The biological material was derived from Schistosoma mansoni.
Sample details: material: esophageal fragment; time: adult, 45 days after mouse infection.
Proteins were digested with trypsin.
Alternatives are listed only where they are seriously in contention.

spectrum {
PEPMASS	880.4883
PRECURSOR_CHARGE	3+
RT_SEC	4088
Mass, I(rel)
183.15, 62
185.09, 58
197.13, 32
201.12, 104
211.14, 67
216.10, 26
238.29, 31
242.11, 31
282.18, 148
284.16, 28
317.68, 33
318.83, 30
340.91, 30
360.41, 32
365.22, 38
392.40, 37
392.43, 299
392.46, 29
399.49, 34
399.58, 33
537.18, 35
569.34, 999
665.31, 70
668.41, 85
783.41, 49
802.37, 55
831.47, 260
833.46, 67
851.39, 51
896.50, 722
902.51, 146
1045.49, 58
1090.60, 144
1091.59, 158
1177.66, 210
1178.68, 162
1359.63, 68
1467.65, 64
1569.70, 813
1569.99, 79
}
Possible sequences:
  RANPVSSALPIAISTATSAYVPPSLR 90%
Mods: none
Chemical formula: C117H195N33O36
Calculated mass: 2638.4442 Da
Error: -0.4 ppm
Matched intensity: 57%
Bond coverage: 8 of 25
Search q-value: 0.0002
Protein match: BAT2_N domain-containing protein (A0A3Q0KCD9)
Species: Schistosoma mansoni
Neutral mass: 2638.443 Da
Residues the ladder does not order: R1-A8, P10-A12, I13-A16, T17-S18, P22-R26
Annotated peaks:
| m/z | ion |
|---|---|
| 183.15 | int. LP-CO |
| 185.09 | int. PS |
| 197.13 | int. PV |
| 201.12 | int. IS |
| 211.14 | int. LP |
| 282.18 | int. ALP |
| 284.16 | int. PVS |
| 569.34 | y5 |
| 668.41 | y6 |
| 783.41 | b8 |
| 831.47 | y7 |
| 896.50 | b9 |
| 902.51 | y8 |
| 1090.60 | y10 |
| 1177.66 | b12 |